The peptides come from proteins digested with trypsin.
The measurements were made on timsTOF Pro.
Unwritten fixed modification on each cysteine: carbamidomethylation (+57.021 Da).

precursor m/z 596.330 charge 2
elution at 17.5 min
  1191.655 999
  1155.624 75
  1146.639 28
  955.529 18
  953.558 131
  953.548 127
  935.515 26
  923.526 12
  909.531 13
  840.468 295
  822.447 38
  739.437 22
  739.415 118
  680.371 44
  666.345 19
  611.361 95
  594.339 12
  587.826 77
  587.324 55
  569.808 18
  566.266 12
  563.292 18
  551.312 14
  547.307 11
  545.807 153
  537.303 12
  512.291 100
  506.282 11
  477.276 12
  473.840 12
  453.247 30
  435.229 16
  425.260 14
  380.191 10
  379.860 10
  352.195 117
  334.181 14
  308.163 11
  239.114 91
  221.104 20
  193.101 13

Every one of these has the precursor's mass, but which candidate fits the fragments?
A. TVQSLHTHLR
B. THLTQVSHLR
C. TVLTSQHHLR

B, sequence THLTQVSHLR. Series b and y, matched ions: 3 for A, 12 for B and 2 for C.

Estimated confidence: near certain, 99%
Peak annotations:
425.260  y3
512.291  y4
611.361  y5
739.415  y6
840.468  y7
953.558  y8
477.276  y8++
545.807  y9++
239.114  b2
352.195  b3
453.247  b4
680.371  b6
594.339  y5-NH3
822.447  y7-H2O
537.303  y9-NH3++
221.104  b2-H2O
334.181  b3-H2O
435.229  b4-H2O
563.292  b5-H2O
587.324  parent-H2O++
587.826  parent-NH3++
1191.655  parent